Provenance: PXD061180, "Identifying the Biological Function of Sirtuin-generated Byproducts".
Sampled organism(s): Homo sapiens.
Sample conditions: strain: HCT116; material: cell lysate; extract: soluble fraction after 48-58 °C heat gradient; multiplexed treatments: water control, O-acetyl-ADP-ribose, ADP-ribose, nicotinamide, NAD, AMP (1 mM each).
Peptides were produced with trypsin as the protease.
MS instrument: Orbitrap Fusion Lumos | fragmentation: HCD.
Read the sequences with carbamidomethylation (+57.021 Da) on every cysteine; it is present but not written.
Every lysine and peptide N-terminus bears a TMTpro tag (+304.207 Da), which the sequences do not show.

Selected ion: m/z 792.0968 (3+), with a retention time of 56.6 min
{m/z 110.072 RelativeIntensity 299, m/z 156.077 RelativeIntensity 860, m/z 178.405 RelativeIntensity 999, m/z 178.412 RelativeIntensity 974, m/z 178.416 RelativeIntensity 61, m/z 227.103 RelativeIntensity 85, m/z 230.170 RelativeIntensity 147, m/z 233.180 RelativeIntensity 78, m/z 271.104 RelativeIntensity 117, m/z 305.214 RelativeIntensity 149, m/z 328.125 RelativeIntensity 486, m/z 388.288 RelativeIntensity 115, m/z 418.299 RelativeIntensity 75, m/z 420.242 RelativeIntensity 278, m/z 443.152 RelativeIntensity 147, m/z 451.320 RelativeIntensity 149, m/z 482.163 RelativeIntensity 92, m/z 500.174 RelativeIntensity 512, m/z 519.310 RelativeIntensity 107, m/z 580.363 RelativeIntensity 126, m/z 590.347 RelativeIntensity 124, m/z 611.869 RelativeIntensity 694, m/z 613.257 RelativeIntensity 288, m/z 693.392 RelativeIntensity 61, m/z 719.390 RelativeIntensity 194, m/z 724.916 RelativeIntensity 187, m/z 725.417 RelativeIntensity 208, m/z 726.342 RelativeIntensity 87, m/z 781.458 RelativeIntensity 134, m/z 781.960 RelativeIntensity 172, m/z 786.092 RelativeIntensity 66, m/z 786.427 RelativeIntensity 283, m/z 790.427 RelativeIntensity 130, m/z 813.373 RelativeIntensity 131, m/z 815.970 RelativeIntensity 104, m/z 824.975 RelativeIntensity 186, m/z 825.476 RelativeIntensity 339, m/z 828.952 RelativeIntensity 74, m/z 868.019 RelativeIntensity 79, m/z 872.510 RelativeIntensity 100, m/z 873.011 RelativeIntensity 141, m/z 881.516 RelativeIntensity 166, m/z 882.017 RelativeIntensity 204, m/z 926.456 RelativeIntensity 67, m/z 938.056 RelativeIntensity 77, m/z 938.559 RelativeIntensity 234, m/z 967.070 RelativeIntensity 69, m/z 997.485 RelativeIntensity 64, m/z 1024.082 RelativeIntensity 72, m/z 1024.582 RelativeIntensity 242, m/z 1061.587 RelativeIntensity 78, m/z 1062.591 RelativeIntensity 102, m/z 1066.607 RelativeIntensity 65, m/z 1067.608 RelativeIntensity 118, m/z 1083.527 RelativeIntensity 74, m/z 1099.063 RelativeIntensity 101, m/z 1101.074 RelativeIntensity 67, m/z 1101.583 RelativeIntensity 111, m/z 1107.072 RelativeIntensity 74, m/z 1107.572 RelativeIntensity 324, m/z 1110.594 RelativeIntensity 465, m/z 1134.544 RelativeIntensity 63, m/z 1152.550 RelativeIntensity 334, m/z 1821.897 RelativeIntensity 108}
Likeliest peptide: DVAEAKPELSLLGDGDH
Confidence in the match: secure
Modifications: only the fixed ones | Calculated mass: 2373.2673 Da | Precursor mass error: +0.5 ppm | Explained intensity: 59% | Cleavages seen: 15 of 16 | From protein: Isoamyl acetate-hydrolyzing esterase 1 homolog (IAH1, Q2TAA2) | Location: 232-248 | Species: Homo sapiens
Assigned peaks: 156.077 -> y1; 611.869 -> b6^2; 500.174 -> y5; 328.125 -> y3; 825.476 -> b10^2 M+1; 1152.550 -> y11; 110.072 -> immonium H; 613.257 -> y6; 786.427 -> prec-NH3^3; 420.242 -> b1; 725.417 -> b8^2 M+1; 882.017 -> b11^2 M+1; 719.390 -> b4; 724.916 -> b8^2; 824.975 -> b10^2; 781.960 -> b9^2 M+1; 881.516 -> b11^2; 305.214 -> whole tag; 443.152 -> y4; 873.011 -> b11-NH3^2; 781.458 -> b9^2; 813.373 -> y8; 790.427 -> b5; 590.347 -> b3; 271.104 -> y2; 519.310 -> b2; 815.970 -> b10-H2O^2; 872.510 -> b11-H2O^2; 482.163 -> y5-H2O; 726.342 -> y7; 227.103 -> internal PE; 938.056 -> b12^2; 1024.082 -> b14^2; 926.456 -> y9; 786.092 -> prec-H2O^3; 1134.544 -> y11-H2O